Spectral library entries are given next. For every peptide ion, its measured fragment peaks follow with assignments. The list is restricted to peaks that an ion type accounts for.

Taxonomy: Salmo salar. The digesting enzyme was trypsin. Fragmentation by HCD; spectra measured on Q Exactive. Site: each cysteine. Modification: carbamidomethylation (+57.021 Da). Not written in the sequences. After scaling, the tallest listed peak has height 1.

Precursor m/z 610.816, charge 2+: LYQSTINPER
(101.071 0.286) <Q immonium>
(102.055 0.062) <E immonium>
(136.076 1.000) <Y immonium>
(175.119 0.312) <y1>
(215.140 0.043) <internal TI>
(216.098 0.065) <internal QS>
(227.102 0.060) <internal PE>
(249.160 0.754) <a2>
(277.155 0.133) <b2>
(287.138 0.040) <y2-17>
(292.129 0.111) <internal YQ>
(384.187 0.122) <y3-17>
(401.214 0.261) <y3>
(405.210 0.047) <b3>
(463.736 0.210) <y8-18^2+>
(498.229 0.092) <y4-17>
(515.259 0.263) <y4>
(628.341 0.185) <y5>
(729.382 0.167) <y6>
(816.421 0.497) <y7>
(927.449 0.159) <y8-17>
(944.483 0.307) <y8>
(1107.543 0.065) <y9>
Match probability: 0.99

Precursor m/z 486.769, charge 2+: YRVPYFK
(101.108 0.027) <K immonium>
(120.081 1.000) <F immonium>
(129.102 0.531) <y1-18>
(130.087 0.502) <y1-17>
(136.076 0.124) <Y immonium>
(147.113 0.557) <y1>
(233.128 0.064) <internal PY-28>
(258.650 0.089) <b4^2+>
(261.124 0.096) <internal PY>
(276.169 0.040) <y2-18>
(277.156 0.028) <y2-17>
(294.181 0.205) <y2>
(303.144 0.166) <b2-17>
(320.173 0.184) <b2>
(391.246 0.057) <a3>
(402.216 0.033) <b3-17>
(419.241 0.281) <b3>
(457.245 0.027) <y3>
(554.297 0.027) <y4>
(651.362 0.394) <a5>
(679.358 0.556) <b5>
(798.432 0.283) <a6>
(826.426 0.161) <b6>
Match probability: 0.99

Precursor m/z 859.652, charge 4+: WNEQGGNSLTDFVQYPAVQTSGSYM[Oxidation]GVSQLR
(101.071 0.141) <Q immonium>
(120.081 1.000) <F immonium>
(136.076 0.625) <Y immonium>
(141.102 0.176) <internal PA-28>
(159.092 0.316) <W immonium>
(169.097 0.430) <internal PA>
(175.119 0.289) <y1>
(201.124 0.062) <internal SL>
(217.081 0.073) <internal TD>
(228.134 0.190) <internal VQ>
(258.109 0.061) <internal EQ>
(264.134 0.118) <internal QY-28>
(268.166 0.238) <internal PAV>
(284.103 0.124) <b2-17>
(288.203 0.098) <y2>
(292.128 0.071) <internal QY>
(301.129 0.125) <b2>
(332.160 0.102) <internal YPA>
(396.224 0.177) <internal PAVQ>
(416.263 0.100) <y3>
(430.173 0.090) <b3>
(503.295 0.480) <y4>
(558.229 0.140) <b4>
(602.359 0.099) <y5>
(659.383 0.460) <y6>
(742.421 0.076) <y7-64>
(806.411 0.159) <y7>
(839.912 0.075) <y16-18^2+>
(840.409 0.098) <y16-17^2+>
(848.920 0.259) <y16^2+>
(873.354 0.079) <b8>
(1049.531 0.079) <y10-64>
(1113.532 0.139) <y10>
(1200.553 0.115) <y11>
(1202.504 0.079) <b11>
(1301.595 0.112) <y12>
(1429.661 0.077) <y13>
Match probability: 0.99

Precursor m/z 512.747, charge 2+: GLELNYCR
(102.055 0.144) <E immonium>
(136.076 0.091) <Y immonium>
(143.118 1.000) <a2>
(158.092 0.030) <y1-17>
(171.112 0.461) <b2>
(175.118 0.137) <y1>
(300.155 0.090) <b3>
(318.121 0.065) <y2-17>
(335.149 0.112) <y2>
(339.165 0.038) <internal ELN-18>
(357.178 0.022) <internal ELN>
(481.189 0.025) <y3-17>
(498.211 0.183) <y3>
(595.227 0.065) <y4-17>
(612.256 0.329) <y4>
(708.312 0.025) <y5-17>
(725.338 0.309) <y5>
(854.382 0.248) <y6>
Match probability: 0.99

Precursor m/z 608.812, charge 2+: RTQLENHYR
(110.072 0.356) <H immonium>
(112.087 0.142) <R-17 immonium>
(136.075 0.194) <Y immonium>
(157.109 0.134) <y1-18>
(158.092 0.087) <y1-17>
(175.119 0.504) <y1>
(241.131 0.040) <b2-17>
(321.158 0.061) <y2-17>
(338.185 0.076) <y2>
(431.717 0.050) <b7-17^2+>
(440.224 0.173) <b7^2+>
(530.762 0.042) <y8^2+>
(589.286 0.115) <y4>
(599.808 0.217) <p-18^2+>
(600.300 1.000) <p-17^2+>
(628.341 0.127) <b5>
(718.328 0.065) <y5>
(742.385 0.190) <b6>
(851.449 0.064) <a7>
(862.408 0.061) <b7-17>
(879.445 0.095) <b7>
(959.458 0.041) <y7>
(1014.510 0.114) <a8>
(1042.501 0.151) <b8>
(1060.522 0.161) <y8>
Match probability: 0.99

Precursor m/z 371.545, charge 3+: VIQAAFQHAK
(101.071 0.206) <Q immonium>
(110.071 0.357) <H immonium>
(120.081 0.718) <F immonium>
(129.102 0.150) <y1-18>
(130.086 0.120) <y1-17>
(147.113 0.200) <y1>
(172.108 0.093) <internal QA-28>
(181.109 0.047) <internal HA-28>
(185.165 1.000) <a2>
(191.117 0.107) <internal AF-28>
(200.103 0.096) <internal QA>
(209.104 0.209) <internal HA>
(213.159 0.098) <b2>
(218.150 0.226) <y2>
(219.111 0.068) <internal AF>
(242.149 0.082) <internal IQ>
(266.125 0.047) <internal QH>
(315.671 0.147) <y5^2+>
(351.190 0.080) <y6^2+>
(355.210 0.300) <y3>
(386.712 0.053) <y7^2+>
(413.190 0.089) <internal FQH>
(442.227 0.227) <y8-17^2+>
(466.241 0.154) <y4-17>
(483.266 0.131) <y4>
(484.230 0.076) <internal AFQH>
(630.333 0.201) <y5>
(701.370 0.175) <y6>
(772.415 0.176) <y7>
Match probability: 0.99